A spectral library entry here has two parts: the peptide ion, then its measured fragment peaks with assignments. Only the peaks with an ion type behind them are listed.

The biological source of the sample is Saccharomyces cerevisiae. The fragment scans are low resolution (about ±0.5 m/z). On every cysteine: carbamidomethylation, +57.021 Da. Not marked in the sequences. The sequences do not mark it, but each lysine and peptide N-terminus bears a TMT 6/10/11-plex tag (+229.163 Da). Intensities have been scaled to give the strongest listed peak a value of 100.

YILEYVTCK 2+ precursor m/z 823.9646
365.2 16 a1
376.2 16 y1
393.1 54 b1
478.2 17 a2
506.3 66 b2
507.2 9 b2 isotope
536.2 31 y2
591.4 5 a3
619.3 66 b3
620.4 9 b3 isotope
637.2 82 y3
638.4 14 y3 isotope
720.3 6 a4
736.3 58 y4
737.2 10 y4 isotope
748.3 100 b4
749.3 24 b4 isotope
815.0 34 prec-H2O²⁺
883.4 5 a5
899.3 79 y5
900.3 31 y5 isotope
911.4 55 b5
912.6 12 b5 isotope
1010.4 60 b6
1011.5 16 b6 isotope
1028.4 56 y6
1029.2 21 y6 isotope
1093.6 5 b7-H2O
1111.4 23 b7
1112.6 10 b7 isotope
1141.4 91 y7
1142.4 24 y7 isotope
1254.5 62 y8
1255.5 17 y8 isotope
Posterior probability: 0.99